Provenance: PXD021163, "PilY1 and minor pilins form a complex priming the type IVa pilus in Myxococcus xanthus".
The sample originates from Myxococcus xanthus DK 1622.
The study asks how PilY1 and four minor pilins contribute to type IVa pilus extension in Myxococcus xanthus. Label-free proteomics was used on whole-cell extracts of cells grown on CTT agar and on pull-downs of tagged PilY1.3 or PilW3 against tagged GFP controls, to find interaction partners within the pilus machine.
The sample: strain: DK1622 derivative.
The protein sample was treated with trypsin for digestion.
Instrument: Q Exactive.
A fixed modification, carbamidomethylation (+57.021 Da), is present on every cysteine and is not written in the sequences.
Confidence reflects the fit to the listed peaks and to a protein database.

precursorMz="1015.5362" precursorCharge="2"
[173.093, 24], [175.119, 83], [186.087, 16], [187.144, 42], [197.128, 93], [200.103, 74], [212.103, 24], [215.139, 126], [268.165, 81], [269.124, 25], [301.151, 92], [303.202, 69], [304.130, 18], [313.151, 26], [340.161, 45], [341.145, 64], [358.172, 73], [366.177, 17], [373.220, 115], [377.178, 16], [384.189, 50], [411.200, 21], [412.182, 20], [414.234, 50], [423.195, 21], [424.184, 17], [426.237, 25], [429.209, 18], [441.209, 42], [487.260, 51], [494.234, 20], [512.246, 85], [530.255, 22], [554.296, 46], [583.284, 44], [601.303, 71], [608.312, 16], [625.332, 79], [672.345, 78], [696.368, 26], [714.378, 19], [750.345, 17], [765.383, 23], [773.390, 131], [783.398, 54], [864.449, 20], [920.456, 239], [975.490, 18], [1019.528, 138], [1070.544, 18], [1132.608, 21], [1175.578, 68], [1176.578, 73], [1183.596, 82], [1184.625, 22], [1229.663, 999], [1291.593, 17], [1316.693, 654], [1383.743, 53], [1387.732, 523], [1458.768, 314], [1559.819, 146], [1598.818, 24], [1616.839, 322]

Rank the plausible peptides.
ITAQGTAASPIVFTANNPTR, probability 99%

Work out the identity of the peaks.
173.09,internal-TA
175.12,y1
186.09,internal-QG
187.14,a2
197.13,b2-H2O
200.10,internal-AQ
212.10,internal-NP
215.14,b2
268.17,b3-H2O
301.15,internal-TAQ
313.15,internal-NPT
358.17,internal-TAQG
373.22,y3
414.23,b4
487.26,y4
554.30,b6-H2O
601.30,y5
625.33,b7-H2O
672.35,y6
696.37,b8-H2O
714.38,b8
773.39,y7
783.40,b9-H2O
920.46,y8
1019.53,y9
1132.61,y10
1229.66,y11
1316.69,y12
1387.73,y13
1458.77,y14
1559.82,y15
1598.82,y16-H2O
1616.84,y16

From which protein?
Lipoprotein (MXAN_5290, Q1D1N1), residues 164 to 183.